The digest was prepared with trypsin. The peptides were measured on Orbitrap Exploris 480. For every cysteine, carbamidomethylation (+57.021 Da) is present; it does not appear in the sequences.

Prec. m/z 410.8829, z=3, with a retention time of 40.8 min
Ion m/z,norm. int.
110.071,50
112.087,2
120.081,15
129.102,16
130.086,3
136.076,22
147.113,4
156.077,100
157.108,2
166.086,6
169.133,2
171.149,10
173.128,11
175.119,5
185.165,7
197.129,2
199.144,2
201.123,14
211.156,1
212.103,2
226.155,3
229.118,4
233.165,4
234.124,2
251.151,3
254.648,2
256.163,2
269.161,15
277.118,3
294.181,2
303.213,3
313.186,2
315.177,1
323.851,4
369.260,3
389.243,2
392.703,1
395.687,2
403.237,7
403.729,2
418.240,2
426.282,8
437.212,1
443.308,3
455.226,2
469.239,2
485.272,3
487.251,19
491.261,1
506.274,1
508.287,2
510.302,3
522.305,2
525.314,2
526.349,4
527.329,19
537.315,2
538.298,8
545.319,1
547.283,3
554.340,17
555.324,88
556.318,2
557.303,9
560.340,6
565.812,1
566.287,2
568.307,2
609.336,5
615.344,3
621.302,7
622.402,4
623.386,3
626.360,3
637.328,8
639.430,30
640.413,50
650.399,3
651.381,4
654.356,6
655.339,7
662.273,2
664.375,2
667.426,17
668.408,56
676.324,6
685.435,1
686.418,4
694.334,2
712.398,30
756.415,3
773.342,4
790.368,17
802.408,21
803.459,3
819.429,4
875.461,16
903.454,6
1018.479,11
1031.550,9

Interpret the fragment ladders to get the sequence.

Precursor m/z 410.8829 at 3+ works out to 1229.627 Da neutral mass.

y series (read from the C-terminus; start 19.018, water plus a proton):
y1 147.113: +128.095 = K
y2 303.213: +156.100 = R
y3 418.240: +115.027 = D
y4 547.283: +129.043 = E
y5 676.324: +129.041 = E
y6 790.368: +114.044 = N
y7 903.454: +113.086 = L/I
y8 1018.479: +115.025 = D
Subtract the last y ion from the whole peptide (MH+): 212.16 = a gap (could be L/I + V, in either order)

From these steps alone: {212.16}DLNEEDRK. Read L as L or I.

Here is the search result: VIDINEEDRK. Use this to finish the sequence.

Gap 212.16 -> VI (212.152)
Total: 1229.625 Da calculated, 1229.627 Da from the precursor.

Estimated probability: 0.99
Annotation: 790.37 (y(6)), 129.10 (y(1)-H2O), 1018.48 (y(8)), 185.17 (a(2)), 676.32 (y(5)), 903.45 (y(7)), 773.34 (y(6)-NH3), 147.11 (y(1)), 547.28 (y(4)), 303.21 (y(2)), 130.09 (y(1)-NH3), 566.29 (y(9)(2+)), 112.09 (immonium R-NH3), 395.69 (y(6)(2+)), 418.24 (y(3))
Further peaks fit a co-eluting peptide: VVGVYPKPNEK [z=3] - 199.14 (b(2)), 256.16 (b(3)), 487.25 (y(4)), 615.34 (y(5)), 712.40 (y(6)), 875.46 (y(7)), 1031.55 (y(9))